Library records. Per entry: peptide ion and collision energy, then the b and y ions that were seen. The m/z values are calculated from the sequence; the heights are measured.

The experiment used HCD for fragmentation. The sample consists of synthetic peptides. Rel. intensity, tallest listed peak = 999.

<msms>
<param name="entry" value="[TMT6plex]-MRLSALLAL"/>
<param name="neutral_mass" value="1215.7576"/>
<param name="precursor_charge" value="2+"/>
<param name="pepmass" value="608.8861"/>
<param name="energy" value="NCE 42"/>
<ms2>
<Peak peak_mz="132.102" intensity="320" annotation="y(1)"/>
<Peak peak_mz="203.139" intensity="290" annotation="y(2)"/>
<Peak peak_mz="359.218" intensity="140" annotation="b(4)^2"/>
<Peak peak_mz="361.211" intensity="50" annotation="b(1)"/>
<Peak peak_mz="394.736" intensity="559" annotation="b(5)^2"/>
<Peak peak_mz="451.278" intensity="999" annotation="b(6)^2"/>
<Peak peak_mz="507.820" intensity="529" annotation="b(7)^2"/>
<Peak peak_mz="517.312" intensity="60" annotation="b(2)"/>
<Peak peak_mz="543.339" intensity="160" annotation="b(8)^2"/>
<Peak peak_mz="630.396" intensity="10" annotation="b(3)"/>
<Peak peak_mz="717.428" intensity="80" annotation="b(4)"/>
<Peak peak_mz="788.465" intensity="340" annotation="b(5)"/>
<Peak peak_mz="901.549" intensity="509" annotation="b(6)"/>
<Peak peak_mz="1014.633" intensity="110" annotation="b(7)"/>
<Peak peak_mz="1085.670" intensity="20" annotation="b(8)"/>
</ms2>
</msms>

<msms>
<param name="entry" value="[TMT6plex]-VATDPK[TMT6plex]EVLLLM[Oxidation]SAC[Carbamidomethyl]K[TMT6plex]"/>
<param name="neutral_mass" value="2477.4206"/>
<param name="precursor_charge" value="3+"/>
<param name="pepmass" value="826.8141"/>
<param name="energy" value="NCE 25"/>
<ms2>
<Peak peak_mz="329.239" intensity="84" annotation="b(1)"/>
<Peak peak_mz="376.276" intensity="42" annotation="y(1)"/>
<Peak peak_mz="536.306" intensity="56" annotation="y(2)"/>
<Peak peak_mz="600.355" intensity="56" annotation="b(7)^2"/>
<Peak peak_mz="607.344" intensity="56" annotation="y(3)"/>
<Peak peak_mz="616.350" intensity="718" annotation="b(4)"/>
<Peak peak_mz="649.890" intensity="98" annotation="b(8)^2"/>
<Peak peak_mz="694.376" intensity="113" annotation="y(4)"/>
<Peak peak_mz="706.432" intensity="127" annotation="b(9)^2"/>
<Peak peak_mz="762.974" intensity="211" annotation="b(10)^2"/>
<Peak peak_mz="819.516" intensity="197" annotation="b(11)^2"/>
<Peak peak_mz="841.411" intensity="98" annotation="y(5)"/>
<Peak peak_mz="893.033" intensity="141" annotation="b(12)^2"/>
<Peak peak_mz="932.046" intensity="999" annotation="y(12)^2"/>
<Peak peak_mz="936.549" intensity="70" annotation="b(13)^2"/>
<Peak peak_mz="954.495" intensity="70" annotation="y(6)"/>
<Peak peak_mz="972.068" intensity="56" annotation="b(14)^2"/>
<Peak peak_mz="989.560" intensity="28" annotation="y(13)^2"/>
<Peak peak_mz="1040.083" intensity="28" annotation="y(14)^2"/>
<Peak peak_mz="1052.083" intensity="28" annotation="b(15)^2"/>
<Peak peak_mz="1067.579" intensity="70" annotation="y(7)"/>
<Peak peak_mz="1075.602" intensity="42" annotation="y(15)^2"/>
<Peak peak_mz="1180.663" intensity="42" annotation="y(8)"/>
<Peak peak_mz="1279.732" intensity="28" annotation="y(9)"/>
</ms2>
</msms>

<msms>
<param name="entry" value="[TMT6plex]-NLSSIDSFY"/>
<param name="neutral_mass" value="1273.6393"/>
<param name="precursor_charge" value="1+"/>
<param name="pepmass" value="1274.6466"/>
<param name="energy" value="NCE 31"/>
<ms2>
<Peak peak_mz="344.213" intensity="624" annotation="b(1)"/>
<Peak peak_mz="457.297" intensity="482" annotation="b(2)"/>
<Peak peak_mz="544.329" intensity="642" annotation="b(3)"/>
<Peak peak_mz="631.361" intensity="785" annotation="b(4)"/>
<Peak peak_mz="744.445" intensity="285" annotation="b(5)"/>
<Peak peak_mz="859.472" intensity="999" annotation="b(6)"/>
<Peak peak_mz="946.504" intensity="339" annotation="b(7)"/>
<Peak peak_mz="1093.573" intensity="107" annotation="b(8)"/>
</ms2>
</msms>

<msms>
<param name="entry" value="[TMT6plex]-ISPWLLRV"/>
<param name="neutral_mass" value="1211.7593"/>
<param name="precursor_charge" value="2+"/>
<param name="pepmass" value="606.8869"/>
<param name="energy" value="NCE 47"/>
<ms2>
<Peak peak_mz="118.086" intensity="10" annotation="y(1)"/>
<Peak peak_mz="250.681" intensity="20" annotation="y(4)^2"/>
<Peak peak_mz="274.187" intensity="120" annotation="y(2)"/>
<Peak peak_mz="343.254" intensity="529" annotation="b(1)"/>
<Peak peak_mz="343.721" intensity="50" annotation="y(5)^2"/>
<Peak peak_mz="387.271" intensity="70" annotation="y(3)"/>
<Peak peak_mz="430.286" intensity="999" annotation="b(2)"/>
<Peak peak_mz="500.355" intensity="60" annotation="y(4)"/>
<Peak peak_mz="527.339" intensity="90" annotation="b(3)"/>
<Peak peak_mz="548.347" intensity="20" annotation="b(7)^2"/>
<Peak peak_mz="686.435" intensity="140" annotation="y(5)"/>
<Peak peak_mz="713.418" intensity="639" annotation="b(4)"/>
<Peak peak_mz="783.488" intensity="130" annotation="y(6)"/>
<Peak peak_mz="826.502" intensity="190" annotation="b(5)"/>
<Peak peak_mz="870.520" intensity="110" annotation="y(7)"/>
</ms2>
</msms>

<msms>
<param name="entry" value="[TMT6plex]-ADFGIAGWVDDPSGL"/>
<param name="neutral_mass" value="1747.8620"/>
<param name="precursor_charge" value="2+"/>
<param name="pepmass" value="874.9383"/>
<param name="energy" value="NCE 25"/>
<ms2>
<Peak peak_mz="276.155" intensity="60" annotation="y(3)"/>
<Peak peak_mz="373.208" intensity="999" annotation="y(4)"/>
<Peak peak_mz="416.234" intensity="70" annotation="b(2)"/>
<Peak peak_mz="488.235" intensity="140" annotation="y(5)"/>
<Peak peak_mz="563.303" intensity="40" annotation="b(3)"/>
<Peak peak_mz="603.262" intensity="90" annotation="y(6)"/>
<Peak peak_mz="620.324" intensity="50" annotation="b(4)"/>
<Peak peak_mz="702.330" intensity="90" annotation="y(7)"/>
<Peak peak_mz="733.408" intensity="310" annotation="b(5)"/>
<Peak peak_mz="804.445" intensity="270" annotation="b(6)"/>
<Peak peak_mz="861.467" intensity="250" annotation="b(7)"/>
<Peak peak_mz="888.410" intensity="50" annotation="y(8)"/>
<Peak peak_mz="945.431" intensity="50" annotation="y(9)"/>
<Peak peak_mz="1016.468" intensity="50" annotation="y(10)"/>
<Peak peak_mz="1047.546" intensity="350" annotation="b(8)"/>
<Peak peak_mz="1146.615" intensity="260" annotation="b(9)"/>
<Peak peak_mz="1261.641" intensity="190" annotation="b(10)"/>
<Peak peak_mz="1376.668" intensity="649" annotation="b(11)"/>
</ms2>
</msms>

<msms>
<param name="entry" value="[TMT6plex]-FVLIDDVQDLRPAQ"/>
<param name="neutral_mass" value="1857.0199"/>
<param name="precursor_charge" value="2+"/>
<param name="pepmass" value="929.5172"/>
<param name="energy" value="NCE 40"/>
<ms2>
<Peak peak_mz="147.076" intensity="100" annotation="y(1)"/>
<Peak peak_mz="218.114" intensity="70" annotation="y(2)"/>
<Peak peak_mz="315.166" intensity="330" annotation="y(3)"/>
<Peak peak_mz="377.239" intensity="729" annotation="b(1)"/>
<Peak peak_mz="471.267" intensity="70" annotation="y(4)"/>
<Peak peak_mz="476.307" intensity="539" annotation="b(2)"/>
<Peak peak_mz="584.352" intensity="999" annotation="y(5)"/>
<Peak peak_mz="589.391" intensity="440" annotation="b(3)"/>
<Peak peak_mz="699.378" intensity="40" annotation="y(6)"/>
<Peak peak_mz="702.475" intensity="110" annotation="b(4)"/>
<Peak peak_mz="772.438" intensity="20" annotation="b(11)^2"/>
<Peak peak_mz="817.502" intensity="140" annotation="b(5)"/>
<Peak peak_mz="926.505" intensity="210" annotation="y(8)"/>
<Peak peak_mz="932.529" intensity="280" annotation="b(6)"/>
<Peak peak_mz="1031.597" intensity="60" annotation="b(7)"/>
<Peak peak_mz="1041.532" intensity="150" annotation="y(9)"/>
<Peak peak_mz="1156.559" intensity="60" annotation="y(10)"/>
<Peak peak_mz="1159.656" intensity="20" annotation="b(8)"/>
<Peak peak_mz="1269.643" intensity="30" annotation="y(11)"/>
<Peak peak_mz="1274.683" intensity="60" annotation="b(9)"/>
<Peak peak_mz="1382.727" intensity="40" annotation="y(12)"/>
<Peak peak_mz="1481.796" intensity="20" annotation="y(13)"/>
</ms2>
</msms>

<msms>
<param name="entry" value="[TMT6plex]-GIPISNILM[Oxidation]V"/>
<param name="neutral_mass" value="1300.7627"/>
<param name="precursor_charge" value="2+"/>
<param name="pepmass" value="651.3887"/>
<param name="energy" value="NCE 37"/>
<ms2>
<Peak peak_mz="265.122" intensity="330" annotation="y(2)"/>
<Peak peak_mz="378.206" intensity="80" annotation="y(3)"/>
<Peak peak_mz="400.276" intensity="639" annotation="b(2)"/>
<Peak peak_mz="610.413" intensity="270" annotation="b(4)"/>
<Peak peak_mz="697.445" intensity="150" annotation="b(5)"/>
<Peak peak_mz="811.488" intensity="999" annotation="b(6)"/>
<Peak peak_mz="924.572" intensity="350" annotation="b(7)"/>
<Peak peak_mz="1037.656" intensity="70" annotation="b(8)"/>
</ms2>
</msms>